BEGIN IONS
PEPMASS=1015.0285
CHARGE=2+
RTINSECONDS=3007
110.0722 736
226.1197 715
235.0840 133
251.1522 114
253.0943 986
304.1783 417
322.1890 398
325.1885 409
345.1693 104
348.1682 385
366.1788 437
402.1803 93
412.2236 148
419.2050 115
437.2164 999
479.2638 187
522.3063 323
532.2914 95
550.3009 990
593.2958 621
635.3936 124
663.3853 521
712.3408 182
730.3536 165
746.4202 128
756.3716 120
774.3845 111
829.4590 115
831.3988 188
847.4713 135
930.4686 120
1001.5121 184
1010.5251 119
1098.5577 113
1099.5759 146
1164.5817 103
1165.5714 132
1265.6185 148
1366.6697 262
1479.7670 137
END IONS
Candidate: ALHDLLTTYAVTHPQVSY
Confidence in the match: high
Not ruled out: -
Calculated monoisotopic mass: 2028.0316 Da
Mass error: +5.3 ppm
Explained intensity: 89%
Bond coverage: 11 of 17
From protein: TBC1 domain family member 25 (TBC1D25, Q3MII6)
Protein positions: 313-330
Measured neutral mass: 2028.042 Da
Ions assigned: 437.2164 = b4+; 550.3009 = b5+; 253.0943 = internal HD; 110.0722 = H immonium; 226.1197 = internal PQ; 593.2958 = y5+; 663.3853 = b6+; 366.1788 = internal LHD; 304.1783 = b3-H2O+; 325.1885 = internal PQV; 322.1890 = b3+; 522.3063 = a5+; 1366.6697 = y12+; 831.3988 = y7+; 479.2638 = internal LHDL; 1001.5121 = y9+; 712.3408 = y6-H2O+; 730.3536 = y6+; 412.2236 = internal PQVS; 1265.6185 = y11+; 1099.5759 = b10+; 1479.7670 = y13+; 847.4713 = b8-H2O+; 746.4202 = b7-H2O+; 635.3936 = a6+; 930.4686 = y8+; 1010.5251 = b9-H2O+; 419.2050 = b4-H2O+; 251.1522 = internal LH; 1164.5817 = y10+; 532.2914 = b5-H2O+

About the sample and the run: Sampled organism(s): Homo sapiens. How were the ions fragmented? By HCD.